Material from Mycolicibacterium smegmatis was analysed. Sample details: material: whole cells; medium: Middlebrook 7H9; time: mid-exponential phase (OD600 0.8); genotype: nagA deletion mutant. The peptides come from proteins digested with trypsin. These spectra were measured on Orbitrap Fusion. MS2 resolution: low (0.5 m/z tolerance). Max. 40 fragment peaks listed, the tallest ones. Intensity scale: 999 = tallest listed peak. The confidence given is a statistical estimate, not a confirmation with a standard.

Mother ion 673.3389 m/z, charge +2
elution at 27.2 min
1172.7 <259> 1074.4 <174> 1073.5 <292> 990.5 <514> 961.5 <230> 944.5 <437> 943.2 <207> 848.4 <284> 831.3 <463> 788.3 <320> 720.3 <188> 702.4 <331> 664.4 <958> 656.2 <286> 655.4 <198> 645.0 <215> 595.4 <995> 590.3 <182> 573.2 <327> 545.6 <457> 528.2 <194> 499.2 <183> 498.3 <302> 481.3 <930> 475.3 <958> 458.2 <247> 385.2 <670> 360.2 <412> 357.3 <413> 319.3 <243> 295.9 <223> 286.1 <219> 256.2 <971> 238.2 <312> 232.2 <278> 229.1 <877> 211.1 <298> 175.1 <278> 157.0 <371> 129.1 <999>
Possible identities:
#1 GVVEIEEDSRGR (prob. 99%)
Mods: none; Calculated monoisotopic mass: 1344.6634 Da; Mass error: -0.1 ppm; Intensity explained: 65%; Protein: DNA gyrase subunit A (gyrA, P48354); Protein positions: 256-267
Peak labels: 129.1 -> a2; 157.0 -> b2; 175.1 -> y1; 232.2 -> y2; 238.2 -> b3-H2O; 256.2 -> b3; 357.3 -> a4; 360.2 -> y6 2+; 385.2 -> b4; 458.2 -> y4-NH3; 475.3 -> y4; 481.3 -> y8 2+; 498.3 -> b5; 545.6 -> y9 2+; 590.3 -> y5; 595.4 -> y10 2+; 645.0 -> y11 2+; 664.4 -> parent-H2O 2+; 848.4 -> y7; 961.5 -> y8; 1073.5 -> y9-NH3; 1074.4 -> y9-NH3 isotope